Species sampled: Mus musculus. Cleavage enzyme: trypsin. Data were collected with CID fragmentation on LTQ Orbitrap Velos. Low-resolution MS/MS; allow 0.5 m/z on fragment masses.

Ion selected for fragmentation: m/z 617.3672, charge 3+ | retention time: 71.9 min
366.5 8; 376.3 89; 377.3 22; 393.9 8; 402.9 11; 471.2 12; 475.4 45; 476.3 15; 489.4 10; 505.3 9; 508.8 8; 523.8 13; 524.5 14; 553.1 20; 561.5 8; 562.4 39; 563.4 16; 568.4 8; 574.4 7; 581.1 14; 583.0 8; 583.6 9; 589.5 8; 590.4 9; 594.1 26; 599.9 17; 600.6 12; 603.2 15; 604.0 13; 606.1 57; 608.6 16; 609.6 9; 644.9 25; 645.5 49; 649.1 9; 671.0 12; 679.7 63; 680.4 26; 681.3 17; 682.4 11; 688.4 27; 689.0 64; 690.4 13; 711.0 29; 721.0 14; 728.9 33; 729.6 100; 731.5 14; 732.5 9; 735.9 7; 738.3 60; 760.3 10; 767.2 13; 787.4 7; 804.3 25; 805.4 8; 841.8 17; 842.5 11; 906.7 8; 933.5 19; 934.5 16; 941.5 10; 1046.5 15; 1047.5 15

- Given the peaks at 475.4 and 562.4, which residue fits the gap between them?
  The match is serine (S): gap 87.0, residue mass 87.0.

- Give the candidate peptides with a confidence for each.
    [TMT6plex]-QFLLSDINQSVK[TMT6plex] (99%)

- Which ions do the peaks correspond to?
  {"y1": 376.3, "y2": 475.4, "y3": 562.4, "y4": 690.4, "y5(2+)": 402.9, "b2": 505.3, "b4": 731.5, "b6": 933.5, "b7(2+)": 523.8, "b8(2+)": 581.1, "b9(2+)": 644.9, "b10(2+)": 688.4, "b11(2+)": 738.3, "y5-NH3": 787.4, "b10-H2O(2+)": 679.7, "b11-H2O(2+)": 728.9, "a3": 590.4, "y1 isotope": 377.3, "y2 isotope": 476.3, "y3 isotope": 563.4}

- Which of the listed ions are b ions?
  b2, b4, b6, b7, b8, b9, b10 and b11.

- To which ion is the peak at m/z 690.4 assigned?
  Peak m/z 690.4 -> y4: the last 4 residues (QSVK), charge 1+.

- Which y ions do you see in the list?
  y1, y2, y3, y4 and y5.

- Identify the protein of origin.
  Phenylalanine--tRNA ligase, mitochondrial (Fars2, Q99M01), residues 342 to 353.